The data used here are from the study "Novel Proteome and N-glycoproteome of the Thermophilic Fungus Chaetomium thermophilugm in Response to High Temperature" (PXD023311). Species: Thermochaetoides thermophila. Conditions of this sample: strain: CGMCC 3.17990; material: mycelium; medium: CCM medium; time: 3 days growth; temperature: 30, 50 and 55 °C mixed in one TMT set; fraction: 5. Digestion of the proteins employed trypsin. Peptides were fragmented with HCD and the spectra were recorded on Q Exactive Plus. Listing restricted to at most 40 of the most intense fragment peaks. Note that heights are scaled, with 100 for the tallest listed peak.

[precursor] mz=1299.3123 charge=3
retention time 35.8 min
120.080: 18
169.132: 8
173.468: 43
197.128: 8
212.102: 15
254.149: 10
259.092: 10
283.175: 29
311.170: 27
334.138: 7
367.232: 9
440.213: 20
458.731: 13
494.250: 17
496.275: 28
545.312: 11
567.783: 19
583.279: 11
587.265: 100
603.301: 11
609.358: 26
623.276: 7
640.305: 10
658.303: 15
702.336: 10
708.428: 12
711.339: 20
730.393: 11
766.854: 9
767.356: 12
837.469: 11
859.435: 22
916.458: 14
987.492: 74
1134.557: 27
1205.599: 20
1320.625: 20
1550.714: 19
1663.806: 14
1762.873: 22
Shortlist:
  [TMT6plex]-LSDANEGAFADTEIVPVGLELVEAGPVNSNAPGGVEE | 0.90
Modified residues: a TMT 6/10/11-plex tag on the N-terminus; Monoisotopic mass: 3894.9214 Da; Mass error: -1.6 ppm; Share of listed intensity explained: 72%; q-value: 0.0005; Source protein: Uncharacterized protein (CTHT_0064040, G0SEK2); Position in protein: 187-223; Organism: Chaetomium thermophilum
Interpreted peaks: 587.265 [y6+]; 658.303 [y7+]; 545.312 [b3+]; 730.393 [b5+]; 859.435 [b6+]; 916.458 [b7+]; 987.492 [b8+]; 1134.557 [b9+]; 1205.599 [b10+]; 1320.625 [b11+]; 1550.714 [b13+]; 1663.806 [b14+]; 1762.873 [b15+]; 259.092 [y2-H2O+]; 169.132 [internal-VP-CO]; 197.128 [internal-VP]; 212.102 [internal-PGG]; 254.149 [internal-PVG]; 311.170 [internal-PVN]; 334.138 [internal-FAD]; 367.232 [internal-PVGL]; 440.213 [internal-PGGVE]; 496.275 [internal-PVGLE]; 583.279 [internal-PVNSNA]; 609.358 [internal-PVGLEL]; 120.080 [imm F]